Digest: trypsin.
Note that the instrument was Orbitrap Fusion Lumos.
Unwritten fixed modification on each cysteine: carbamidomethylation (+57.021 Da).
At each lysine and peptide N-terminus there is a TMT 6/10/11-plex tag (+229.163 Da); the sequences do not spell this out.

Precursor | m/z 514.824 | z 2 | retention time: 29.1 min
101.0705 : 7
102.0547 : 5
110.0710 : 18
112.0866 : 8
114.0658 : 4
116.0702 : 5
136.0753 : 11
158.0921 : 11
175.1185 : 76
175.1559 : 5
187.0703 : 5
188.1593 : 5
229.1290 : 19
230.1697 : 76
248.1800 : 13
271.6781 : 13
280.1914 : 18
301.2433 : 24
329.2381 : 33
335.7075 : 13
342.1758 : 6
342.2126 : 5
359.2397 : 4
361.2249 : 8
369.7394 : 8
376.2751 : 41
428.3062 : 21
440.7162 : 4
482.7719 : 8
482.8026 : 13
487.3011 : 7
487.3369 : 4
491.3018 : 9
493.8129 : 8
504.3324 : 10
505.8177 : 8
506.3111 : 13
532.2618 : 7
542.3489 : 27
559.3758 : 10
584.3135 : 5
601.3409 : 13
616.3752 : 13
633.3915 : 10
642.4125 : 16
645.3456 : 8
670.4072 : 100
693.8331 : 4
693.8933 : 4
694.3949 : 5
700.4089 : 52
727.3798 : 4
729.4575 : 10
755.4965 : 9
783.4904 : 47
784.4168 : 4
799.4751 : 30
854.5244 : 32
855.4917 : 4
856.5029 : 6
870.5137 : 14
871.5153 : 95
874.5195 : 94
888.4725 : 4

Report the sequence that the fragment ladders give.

At charge 2+, a precursor m/z of 514.824 gives a neutral mass of 1027.633 Da.

The y series is read from the C-terminus and starts from water plus a proton (19.018):
y1 175.1185: +156.1007 = R
y3 359.2397: +184.1212 = tentatively A + L/I, order unknown
y4 487.3011: +128.0614 = Q
y5 601.3409: +114.0398 = N
y6 700.4089: +99.0680 = V
Mass difference, last y ion to MH+: 328.23 = V with the terminal +229.16

Reading the b ions from the N-terminus, with a proton (1.007) as the start:
b1 329.2381: +328.2308 = V with the terminal +229.16
b2 428.3062: +99.0681 = V
b3 542.3489: +114.0427 = N
b4 670.4072: +128.0583 = Q
b5 783.4904: +113.0832 = L/I
b6 854.5244: +71.0340 = A
From the final b ion to the full peptide (MH+, water subtracted): 156.11 = R

The assignment is VVNQIAR, and calculation gives its mass as 1027.634 Da. Note that the steps do not separate L from I.

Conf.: firm, 99%
Peak identities: Imm-Q (101.0705) | Imm-R-17 (112.0866) | y1-17 (158.0921) | y1 (175.1185) | y2-17 (229.1290) | whole tag (230.1697) | a1 (301.2433) | b1 (329.2381) | internal-VNQ (342.1758) | y3-17 (342.2126) | y3 (359.2397) | b2 (428.3062) | y4 (487.3011) | p-18^2 (505.8177) | p-17^2 (506.3111) | b3 (542.3489) | y5-17 (584.3135) | y5 (601.3409) | a4 (642.4125) | b4 (670.4072) | y6 (700.4089) | a5 (755.4965) | b5 (783.4904) | b6 (854.5244)